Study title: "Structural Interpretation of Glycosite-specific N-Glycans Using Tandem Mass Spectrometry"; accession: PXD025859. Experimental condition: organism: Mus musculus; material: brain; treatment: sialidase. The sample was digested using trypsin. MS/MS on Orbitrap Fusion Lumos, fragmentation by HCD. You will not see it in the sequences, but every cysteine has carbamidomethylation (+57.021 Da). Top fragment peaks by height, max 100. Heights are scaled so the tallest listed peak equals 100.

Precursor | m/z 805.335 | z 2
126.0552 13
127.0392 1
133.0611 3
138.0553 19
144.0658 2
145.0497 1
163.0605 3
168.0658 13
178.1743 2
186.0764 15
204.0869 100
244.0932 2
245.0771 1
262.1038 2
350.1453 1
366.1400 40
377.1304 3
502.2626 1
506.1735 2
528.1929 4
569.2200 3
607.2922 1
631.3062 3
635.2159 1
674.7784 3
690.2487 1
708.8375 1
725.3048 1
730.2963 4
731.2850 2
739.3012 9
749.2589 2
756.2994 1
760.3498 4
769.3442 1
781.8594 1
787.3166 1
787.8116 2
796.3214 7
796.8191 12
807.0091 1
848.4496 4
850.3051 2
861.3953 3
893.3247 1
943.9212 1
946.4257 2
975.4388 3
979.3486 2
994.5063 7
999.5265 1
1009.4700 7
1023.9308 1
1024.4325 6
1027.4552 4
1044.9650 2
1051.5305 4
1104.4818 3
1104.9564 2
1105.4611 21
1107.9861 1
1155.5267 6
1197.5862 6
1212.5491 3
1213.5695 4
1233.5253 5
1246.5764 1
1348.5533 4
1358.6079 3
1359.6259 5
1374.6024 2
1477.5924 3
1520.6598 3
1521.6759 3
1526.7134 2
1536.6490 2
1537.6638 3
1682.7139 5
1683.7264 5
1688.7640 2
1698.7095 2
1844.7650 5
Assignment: KNTGTEETNEEDEN - very likely, 90%
Mods: none | Elemental formula: C61H96N18O33 | Backbone bonds with an ion: 9 of 13 | From protein: Guanylate cyclase soluble subunit beta-1 (Gucy1b1, O54865) | Taxon: Mus musculus | Residues whose order the peaks leave open: K1-T5
Explained peaks: 133.0611: y1, 244.0932: y2-H2O, 245.0771: y2-NH3, 262.1038: y2, 377.1304: y3, 502.2626: b5, 506.1735: y4, 631.3062: b6, 635.2159: y5, 674.7784: b12²⁺, 730.2963: b13-H2O²⁺, 739.3012: b13²⁺, 749.2589: y6, 760.3498: b7, 796.3214: parent-H2O²⁺, 796.8191: parent-NH3²⁺, 850.3051: y7, 861.3953: b8, 975.4388: b9, 979.3486: y8, 1104.4818: b10, 1233.5253: b11, 1348.5533: b12, 1477.5924: b13